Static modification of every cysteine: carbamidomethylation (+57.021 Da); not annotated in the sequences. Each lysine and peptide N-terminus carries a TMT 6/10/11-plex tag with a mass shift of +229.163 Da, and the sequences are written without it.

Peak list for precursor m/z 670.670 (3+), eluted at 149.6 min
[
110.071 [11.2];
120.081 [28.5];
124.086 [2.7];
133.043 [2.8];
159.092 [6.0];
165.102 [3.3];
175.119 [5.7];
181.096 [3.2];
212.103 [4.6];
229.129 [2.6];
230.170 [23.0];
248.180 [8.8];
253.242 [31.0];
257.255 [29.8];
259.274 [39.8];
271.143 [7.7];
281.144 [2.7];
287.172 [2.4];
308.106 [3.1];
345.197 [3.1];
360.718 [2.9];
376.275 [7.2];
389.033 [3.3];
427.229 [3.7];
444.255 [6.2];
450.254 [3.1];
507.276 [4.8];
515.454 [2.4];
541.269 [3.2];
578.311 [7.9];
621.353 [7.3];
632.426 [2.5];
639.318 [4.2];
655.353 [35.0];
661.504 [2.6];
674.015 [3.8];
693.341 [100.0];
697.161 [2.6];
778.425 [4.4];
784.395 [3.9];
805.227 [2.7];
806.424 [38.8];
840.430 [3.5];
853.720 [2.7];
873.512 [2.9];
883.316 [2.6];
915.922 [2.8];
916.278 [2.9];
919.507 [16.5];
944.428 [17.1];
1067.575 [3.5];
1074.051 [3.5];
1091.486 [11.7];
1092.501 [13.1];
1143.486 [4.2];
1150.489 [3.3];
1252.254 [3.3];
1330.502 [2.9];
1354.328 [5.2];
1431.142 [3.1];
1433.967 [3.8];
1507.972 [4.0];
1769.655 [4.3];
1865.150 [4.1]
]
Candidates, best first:
- GYGADLIFCEPNPTAR, probability 0.99
Modifications: only the fixed ones | Elemental formula: C86[13C]4H137N22[15N]O27S | Source protein: Serine racemase (MGAL_10B036410, A0A8B6D8G7) | Taxon: Mytilus galloprovincialis | Precursor neutral mass: 2008.988 Da | Order not shown by the fragments: G1-Y2, P11-N12, P13-A15
Annotation:
[
110.071 [11.2] "?";
120.081 [28.5] "imm F";
124.086 [2.7] "?";
133.043 [2.8] "imm C(cam)";
159.092 [6.0] "?";
165.102 [3.3] "y3-H2O++";
175.119 [5.7] "y1";
181.096 [3.2] "?";
212.103 [4.6] "int(PN)";
229.129 [2.6] "y2-NH3";
230.170 [23.0] "intact tag";
248.180 [8.8] "?";
253.242 [31.0] "?";
257.255 [29.8] "?";
259.274 [39.8] "?";
271.143 [7.7] "y5-NH3++";
281.144 [2.7] "?";
287.172 [2.4] "?";
308.106 [3.1] "int(FC)";
345.197 [3.1] "?";
360.718 [2.9] "?";
376.275 [7.2] "?";
389.033 [3.3] "?";
427.229 [3.7] "y4-NH3";
444.255 [6.2] "y4";
450.254 [3.1] "b2";
507.276 [4.8] "b3";
515.454 [2.4] "?";
541.269 [3.2] "y5-NH3";
578.311 [7.9] "b4";
621.353 [7.3] "?";
632.426 [2.5] "?";
639.318 [4.2] "?";
655.353 [35.0] "y6";
661.504 [2.6] "?";
674.015 [3.8] "?";
693.341 [100.0] "b5";
697.161 [2.6] "?";
778.425 [4.4] "a6";
784.395 [3.9] "y7";
805.227 [2.7] "?";
806.424 [38.8] "b6";
840.430 [3.5] "?";
853.720 [2.7] "?";
873.512 [2.9] "?";
883.316 [2.6] "?";
915.922 [2.8] "?";
916.278 [2.9] "?";
919.507 [16.5] "b7";
944.428 [17.1] "y8";
1067.575 [3.5] "?";
1074.051 [3.5] "?";
1091.486 [11.7] "y9";
1092.501 [13.1] "?";
1143.486 [4.2] "?";
1150.489 [3.3] "?";
1252.254 [3.3] "?";
1330.502 [2.9] "?";
1354.328 [5.2] "?";
1431.142 [3.1] "?";
1433.967 [3.8] "?";
1507.972 [4.0] "?";
1769.655 [4.3] "?";
1865.150 [4.1] "?"
]

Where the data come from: Species: Mytilus galloprovincialis. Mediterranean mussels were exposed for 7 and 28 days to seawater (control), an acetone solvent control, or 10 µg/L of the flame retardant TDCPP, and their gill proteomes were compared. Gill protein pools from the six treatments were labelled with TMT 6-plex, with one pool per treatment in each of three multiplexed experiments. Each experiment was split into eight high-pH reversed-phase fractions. Recorded for this sample: run type: fraction series; material: gills; mixed conditions: control, solvent control (acetone) and TDCPP 10 µg/L at 7 and 28 days; extract: high pH reversed-phase peptide fraction; fraction: fraction 7. The proteins underwent trypsin digestion. The spectra were recorded on LTQ Orbitrap Elite.